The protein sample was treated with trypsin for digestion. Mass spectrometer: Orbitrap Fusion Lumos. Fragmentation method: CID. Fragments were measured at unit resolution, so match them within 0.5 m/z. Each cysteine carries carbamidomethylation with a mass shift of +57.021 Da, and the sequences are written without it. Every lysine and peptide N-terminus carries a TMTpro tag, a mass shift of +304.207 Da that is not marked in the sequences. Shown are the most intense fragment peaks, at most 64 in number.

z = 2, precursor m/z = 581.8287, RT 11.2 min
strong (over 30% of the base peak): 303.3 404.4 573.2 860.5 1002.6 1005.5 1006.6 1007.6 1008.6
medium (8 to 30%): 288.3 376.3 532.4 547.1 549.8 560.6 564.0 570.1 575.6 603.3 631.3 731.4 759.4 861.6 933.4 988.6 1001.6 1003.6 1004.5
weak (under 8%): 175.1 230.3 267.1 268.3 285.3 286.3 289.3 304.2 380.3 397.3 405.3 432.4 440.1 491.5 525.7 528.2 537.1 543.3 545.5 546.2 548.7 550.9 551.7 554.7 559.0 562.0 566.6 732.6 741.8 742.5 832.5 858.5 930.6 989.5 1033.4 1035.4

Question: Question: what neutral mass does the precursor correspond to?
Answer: 1161.643 Da = 2 × (m/z − 1.00728).

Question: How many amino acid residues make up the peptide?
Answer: Number of residues: 7.

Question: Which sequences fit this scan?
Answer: VQAQEQR
Assignment confidence: 99%
Other contenders: -

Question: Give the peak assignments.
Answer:
ion	m/z
y1 +R	175.1
y2 +Q	303.3
y3 +E	432.4
y5 +AQ	631.3
y6 +Q	759.4
y6²⁺	380.3
b1 +V	404.4
b2 +Q	532.4
b3 +A	603.3
b4 +Q	731.4
b5 +E	860.5
b6 +Q	988.6
y4-NH3	543.3
a1	376.3
a5	832.5
parent-H2O²⁺	573.2
b1 isotope	405.3
b4 isotope	732.6
b5 isotope	861.6
b6 isotope	989.5

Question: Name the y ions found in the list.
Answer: y1, y2, y3, y5 and y6.

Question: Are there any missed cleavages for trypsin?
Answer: Missed sites: 0.

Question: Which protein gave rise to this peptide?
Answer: Coronin-6 (CORO6, Q6QEF8), residues 450 to 456.